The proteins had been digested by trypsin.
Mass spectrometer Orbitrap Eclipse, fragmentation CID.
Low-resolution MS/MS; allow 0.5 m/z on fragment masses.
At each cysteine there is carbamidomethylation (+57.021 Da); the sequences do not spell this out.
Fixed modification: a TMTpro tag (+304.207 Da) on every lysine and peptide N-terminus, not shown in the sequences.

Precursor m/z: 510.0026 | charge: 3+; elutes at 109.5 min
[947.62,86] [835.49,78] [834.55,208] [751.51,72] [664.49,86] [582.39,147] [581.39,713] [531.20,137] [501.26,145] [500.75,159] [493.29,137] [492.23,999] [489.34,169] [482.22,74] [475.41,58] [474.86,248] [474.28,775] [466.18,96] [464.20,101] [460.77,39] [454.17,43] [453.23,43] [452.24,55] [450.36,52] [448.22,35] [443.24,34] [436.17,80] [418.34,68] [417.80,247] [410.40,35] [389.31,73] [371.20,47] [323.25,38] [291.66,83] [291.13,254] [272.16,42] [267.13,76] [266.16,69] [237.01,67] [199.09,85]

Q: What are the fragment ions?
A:
  272.16 y2
  371.20 y3
  581.39 y5
  291.13 y5 2+
  751.51 y7
  489.34 y9 2+
  452.24 b1
  664.49 b3
  834.55 b5
  417.80 b5 2+
  947.62 b6
  474.28 b6 2+
  582.39 y5 isotope
  835.49 b5 isotope

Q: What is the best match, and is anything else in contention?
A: FVLLGLPLVPR [near certain]

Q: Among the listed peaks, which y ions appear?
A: y2, y3, y5, y7 and y9.